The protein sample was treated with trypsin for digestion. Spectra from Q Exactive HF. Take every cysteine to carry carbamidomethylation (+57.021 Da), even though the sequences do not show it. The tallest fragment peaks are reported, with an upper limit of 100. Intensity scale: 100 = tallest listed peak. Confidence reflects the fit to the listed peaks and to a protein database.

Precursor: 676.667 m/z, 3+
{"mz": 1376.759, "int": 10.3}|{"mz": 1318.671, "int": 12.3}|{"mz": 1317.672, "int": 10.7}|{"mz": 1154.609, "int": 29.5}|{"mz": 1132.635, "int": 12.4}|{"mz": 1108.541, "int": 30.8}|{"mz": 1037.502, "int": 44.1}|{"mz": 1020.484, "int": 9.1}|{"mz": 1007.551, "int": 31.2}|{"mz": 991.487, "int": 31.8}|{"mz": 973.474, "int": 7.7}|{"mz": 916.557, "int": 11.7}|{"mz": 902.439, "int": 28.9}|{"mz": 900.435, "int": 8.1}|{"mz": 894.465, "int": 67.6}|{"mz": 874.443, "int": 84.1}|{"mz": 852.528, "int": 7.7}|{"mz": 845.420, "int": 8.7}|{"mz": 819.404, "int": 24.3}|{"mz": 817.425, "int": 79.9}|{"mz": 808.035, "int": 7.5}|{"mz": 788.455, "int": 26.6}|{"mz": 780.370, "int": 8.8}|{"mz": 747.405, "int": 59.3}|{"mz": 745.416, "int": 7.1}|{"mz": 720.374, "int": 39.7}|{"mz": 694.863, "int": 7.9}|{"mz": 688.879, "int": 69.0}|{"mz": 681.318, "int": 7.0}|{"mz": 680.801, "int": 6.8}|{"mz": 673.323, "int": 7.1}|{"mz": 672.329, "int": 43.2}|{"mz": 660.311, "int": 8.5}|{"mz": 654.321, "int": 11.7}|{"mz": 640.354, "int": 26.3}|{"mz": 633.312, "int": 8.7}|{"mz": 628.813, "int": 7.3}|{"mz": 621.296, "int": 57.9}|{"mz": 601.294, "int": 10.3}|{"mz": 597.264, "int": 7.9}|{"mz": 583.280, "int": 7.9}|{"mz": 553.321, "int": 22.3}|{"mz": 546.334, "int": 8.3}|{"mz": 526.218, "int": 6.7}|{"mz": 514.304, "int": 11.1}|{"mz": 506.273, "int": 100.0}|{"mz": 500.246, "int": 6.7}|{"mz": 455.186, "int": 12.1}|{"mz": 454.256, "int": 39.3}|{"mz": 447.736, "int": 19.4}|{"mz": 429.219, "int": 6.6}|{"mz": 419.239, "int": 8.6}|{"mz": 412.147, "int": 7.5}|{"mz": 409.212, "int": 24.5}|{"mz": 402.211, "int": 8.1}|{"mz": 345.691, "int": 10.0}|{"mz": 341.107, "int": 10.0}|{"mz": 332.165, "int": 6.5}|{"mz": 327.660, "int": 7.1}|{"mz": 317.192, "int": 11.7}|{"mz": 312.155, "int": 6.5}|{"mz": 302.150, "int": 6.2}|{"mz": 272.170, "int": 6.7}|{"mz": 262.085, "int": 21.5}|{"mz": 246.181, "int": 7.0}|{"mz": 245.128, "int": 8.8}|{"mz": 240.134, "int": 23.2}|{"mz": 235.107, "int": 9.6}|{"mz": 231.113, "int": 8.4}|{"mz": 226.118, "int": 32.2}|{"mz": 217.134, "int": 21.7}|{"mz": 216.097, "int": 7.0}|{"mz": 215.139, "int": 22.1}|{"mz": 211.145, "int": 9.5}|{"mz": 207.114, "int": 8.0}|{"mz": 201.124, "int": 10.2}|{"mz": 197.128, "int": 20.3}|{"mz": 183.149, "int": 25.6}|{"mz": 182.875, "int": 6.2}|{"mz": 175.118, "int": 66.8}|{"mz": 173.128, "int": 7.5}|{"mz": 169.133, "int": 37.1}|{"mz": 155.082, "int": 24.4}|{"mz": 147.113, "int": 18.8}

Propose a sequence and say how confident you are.
KDNAATAFTAYGPVDSPFR - 99%

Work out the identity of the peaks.
m/z 506.273: y4
m/z 874.443: y8
m/z 817.425: y7
m/z 175.118: y1
m/z 621.296: y5
m/z 1037.502: y9
m/z 672.329: b7
m/z 720.374: y6
m/z 169.133: internal-PV-CO
m/z 226.118: b2-H2O
m/z 991.487: b10
m/z 1108.541: y10
m/z 902.439: b9-H2O
m/z 409.212: y7++
m/z 155.082: internal-GP
m/z 819.404: b8
m/z 197.128: internal-PV
m/z 654.321: b7-H2O
m/z 601.294: b6
m/z 235.107: internal-AY
m/z 1020.484: y9-NH3
m/z 245.128: y4-NH3++
m/z 419.239: y3
m/z 402.211: y3-NH3
m/z 207.114: internal-AY-CO
m/z 583.280: b6-H2O
m/z 973.474: b10-H2O
m/z 327.660: b7-H2O++
m/z 500.246: b5
m/z 429.219: y8-NH3++
m/z 312.155: internal-PVD
m/z 302.150: y5-H2O++

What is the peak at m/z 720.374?
The ion y6 gives the peak at m/z 720.374; it corresponds to the last 6 residues (VDSPFR), charge 1+.

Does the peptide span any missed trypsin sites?
1, C-terminal to K1.

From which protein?
C1q domain-containing protein (DPMN_138167, A0A9D4G6T6), residues 136 to 154.

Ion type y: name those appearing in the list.
y1, y3, y4, y5, y6, y7, y8, y9 and y10.